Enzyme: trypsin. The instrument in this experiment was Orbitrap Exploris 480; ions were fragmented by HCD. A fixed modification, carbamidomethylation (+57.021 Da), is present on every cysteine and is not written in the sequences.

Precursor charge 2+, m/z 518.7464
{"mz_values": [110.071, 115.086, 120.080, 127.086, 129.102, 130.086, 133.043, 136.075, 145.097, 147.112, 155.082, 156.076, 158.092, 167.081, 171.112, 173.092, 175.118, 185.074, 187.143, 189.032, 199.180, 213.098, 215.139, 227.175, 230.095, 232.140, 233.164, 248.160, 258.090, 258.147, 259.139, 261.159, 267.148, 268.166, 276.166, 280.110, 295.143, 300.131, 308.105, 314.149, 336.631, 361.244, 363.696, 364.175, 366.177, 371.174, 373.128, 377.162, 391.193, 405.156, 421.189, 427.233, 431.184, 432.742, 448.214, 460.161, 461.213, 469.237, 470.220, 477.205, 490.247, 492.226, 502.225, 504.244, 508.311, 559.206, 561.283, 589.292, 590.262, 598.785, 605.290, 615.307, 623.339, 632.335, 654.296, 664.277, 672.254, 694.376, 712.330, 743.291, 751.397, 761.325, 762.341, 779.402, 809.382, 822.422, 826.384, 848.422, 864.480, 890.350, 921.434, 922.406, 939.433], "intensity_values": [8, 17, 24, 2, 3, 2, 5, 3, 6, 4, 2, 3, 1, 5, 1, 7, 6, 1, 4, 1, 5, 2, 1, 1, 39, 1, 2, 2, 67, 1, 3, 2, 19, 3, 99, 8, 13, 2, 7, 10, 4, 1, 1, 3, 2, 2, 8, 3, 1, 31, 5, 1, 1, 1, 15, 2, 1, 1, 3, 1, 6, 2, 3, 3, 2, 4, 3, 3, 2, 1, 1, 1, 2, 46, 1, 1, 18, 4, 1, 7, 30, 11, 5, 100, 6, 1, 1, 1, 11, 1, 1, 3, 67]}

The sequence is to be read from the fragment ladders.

The uncharged mass of the precursor at m/z 518.7464 (2+) is 1035.478 Da.

y ions read from the C-terminal end; the starting point is water plus a proton (19.018):
y1 175.118: +156.100 = R
y2 276.166: +101.048 = T
y3 391.193: +115.027 = D
y4 448.214: +57.021 = G
y6 632.335: +184.121 = a gap (could be A + L/I, in either order)
y7 779.402: +147.067 = F
y8 939.433: +160.031 = C(+57.02)
MH+ minus the last y ion: 97.05 = P

b series, N-terminal end first, starting from the mass of a proton (1.007):
b2 258.090: +257.083 = a gap (could be C(+57.02) + P, or E + Q, in either order)
b3 405.156: +147.066 = F
b ion 761.325: +356.169 = an unassigned stretch
From the end of the b ladder to the whole peptide (MH+, less water): 257.15 = a gap (could be E + K, or R + T, in either order)

These singly charged ions give only part of the sequence: PCF[184.121]GDTR.

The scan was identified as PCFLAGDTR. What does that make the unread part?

LA weighs 184.121, for the gap of 184.121.
Total: 1035.481 Da calculated, 1035.478 Da from the precursor.

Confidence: 99%
Assigned peaks:
imm(F): 120.080
imm(C(cam)): 133.043
y1-NH3: 158.092
y1: 175.118
a2: 230.095
int. FL-CO: 233.164
b2: 258.090
y2-NH3: 259.139
int. FL: 261.159
y2: 276.166
int. CF-CO: 280.110
int. CF: 308.105
a3: 377.162
y3: 391.193
b3: 405.156
int. CFL: 421.189
y4-NH3: 431.184
y4: 448.214
y8-H2O^2: 461.213
y8^2: 470.220
int. CFLA: 492.226
y5-NH3: 502.225
y6-NH3: 615.307
y6: 632.335
b7: 761.325
y7: 779.402
y8-NH3: 922.406
y8: 939.433